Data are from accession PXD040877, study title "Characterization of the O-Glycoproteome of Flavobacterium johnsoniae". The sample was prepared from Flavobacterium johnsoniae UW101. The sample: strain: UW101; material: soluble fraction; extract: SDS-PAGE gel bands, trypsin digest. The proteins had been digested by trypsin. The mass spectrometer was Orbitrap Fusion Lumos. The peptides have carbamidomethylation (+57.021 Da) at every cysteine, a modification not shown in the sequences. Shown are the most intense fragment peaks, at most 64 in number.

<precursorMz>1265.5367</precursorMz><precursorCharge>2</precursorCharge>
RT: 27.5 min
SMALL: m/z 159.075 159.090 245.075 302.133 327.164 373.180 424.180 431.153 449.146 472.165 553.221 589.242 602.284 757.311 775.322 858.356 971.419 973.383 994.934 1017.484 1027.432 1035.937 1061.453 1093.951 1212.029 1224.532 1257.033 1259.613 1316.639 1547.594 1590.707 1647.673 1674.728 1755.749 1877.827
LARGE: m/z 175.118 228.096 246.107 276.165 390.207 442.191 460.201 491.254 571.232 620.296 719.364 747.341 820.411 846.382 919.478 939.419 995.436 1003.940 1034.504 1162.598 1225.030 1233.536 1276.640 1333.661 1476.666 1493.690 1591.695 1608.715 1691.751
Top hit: TGSVDEWM[Oxidation]DCGNKDVTVETNTR - 99%
Calculated monoisotopic mass: 2529.0748 Da | Error: -6.3 ppm | Cleavages seen: 19 of 21 | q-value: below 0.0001 | From protein: Nucleotidyl transferase (Fjoh_1064, A5FL23) | Protein's organism: Flavobacterium johnsoniae | Order not fixed by the main ion series: T1-G2, V4-D5
Labelled peaks:
159.075,b_2
159.090,imm(W)
175.118,y_1
228.096,b_3-H2O
245.075,int. DE
246.107,b_3
276.165,y_2
302.133,int. SVD
327.164,b_4-H2O
373.180,y_3-NH3
390.207,y_3
431.153,int. DEW
442.191,b_5-H2O
449.146,int. WM[Oxidation]D
460.201,b_5
491.254,y_4
571.232,b_6-H2O
589.242,b_6
602.284,y_5-H2O
620.296,y_5
719.364,y_6
757.311,b_7-H2O
775.322,b_7
820.411,y_7
858.356,b_8-CH4SO
919.478,y_8
939.419,y_16-CH4SO++
971.419,y_16++
973.383,b_9-CH4SO
1003.940,y_17-CH4SO++
1017.484,y_9-NH3
1027.432,y_17-NH3++
1034.504,y_9
1035.937,y_17++
1162.598,y_10
1233.536,parent-CH4SO++
1257.033,parent-NH3++
1259.613,y_11-NH3
1276.640,y_11
1316.639,y_12-NH3
1333.661,y_12
1476.666,y_13-NH3
1493.690,y_13
1547.594,b_14-CH4SO
1590.707,y_14-H2O
1591.695,y_14-NH3
1608.715,y_14
1691.751,y_15-CH4SO
1755.749,y_15
1877.827,y_16-CH4SO